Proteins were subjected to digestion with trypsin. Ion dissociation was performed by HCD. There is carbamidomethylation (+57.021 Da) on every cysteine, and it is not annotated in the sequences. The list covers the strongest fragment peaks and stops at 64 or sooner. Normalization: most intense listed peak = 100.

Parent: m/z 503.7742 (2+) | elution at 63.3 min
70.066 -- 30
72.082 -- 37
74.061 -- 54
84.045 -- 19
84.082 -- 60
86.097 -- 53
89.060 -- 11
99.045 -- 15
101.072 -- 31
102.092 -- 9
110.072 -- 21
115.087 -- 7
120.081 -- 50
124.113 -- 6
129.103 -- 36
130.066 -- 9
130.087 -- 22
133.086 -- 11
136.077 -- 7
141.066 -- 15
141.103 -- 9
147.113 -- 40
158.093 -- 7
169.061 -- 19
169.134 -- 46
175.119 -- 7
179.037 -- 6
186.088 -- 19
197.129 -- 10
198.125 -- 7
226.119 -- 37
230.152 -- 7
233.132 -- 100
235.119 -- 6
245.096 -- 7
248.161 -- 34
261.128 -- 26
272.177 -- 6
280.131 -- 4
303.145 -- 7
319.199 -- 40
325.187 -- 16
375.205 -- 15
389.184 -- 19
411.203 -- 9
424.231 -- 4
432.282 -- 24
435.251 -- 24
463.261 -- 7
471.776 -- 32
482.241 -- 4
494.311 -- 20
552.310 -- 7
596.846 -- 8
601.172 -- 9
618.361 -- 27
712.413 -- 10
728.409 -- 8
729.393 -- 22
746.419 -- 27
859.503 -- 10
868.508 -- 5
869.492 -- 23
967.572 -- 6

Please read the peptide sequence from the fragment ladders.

The precursor m/z of 503.7742 at charge 2+ translates to a neutral mass of 1005.534 Da.

y ions read from the C-terminal end; the starting point is water plus a proton (19.018):
y1 147.113: +128.095 = K
y2 248.161: +101.048 = T
y3 319.199: +71.038 = A
y4 432.282: +113.083 = L/I
y5 618.361: +186.079 = W
y6 746.419: +128.058 = Q
y7 859.503: +113.084 = L/I
How far from the last y ion to MH+? 147.04 = M(+15.99)

b ladder, read from the N-terminal end, beginning with a proton (1.007):
b2 261.128: +260.121 = a mass that would fit L/I + M(+15.99), or P + Y
b3 389.184: +128.056 = Q

The peptide comes out as M(+15.99)LQWLATK, calculated mass 1005.532 Da. Telling L from I takes more than these masses.

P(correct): 99%
Peaks accounted for:
imm(T) 74.061
imm(Q-NH3) 84.045
imm(K-NH3) 84.082
imm(L/I) 86.097
imm(Q) 101.072
y1-H2O 129.103
y1-NH3 130.087
y1 147.113
b2-CH4SO 197.129
y2-H2O 230.152
a2 233.132
y2 248.161
b2 261.128
y3 319.199
b3-CH4SO 325.187
b3 389.184
y4 432.282
precursor-CH4SO^2 471.776
y5 618.361
y6-H2O 728.409
y6-NH3 729.393
y6 746.419
y7 859.503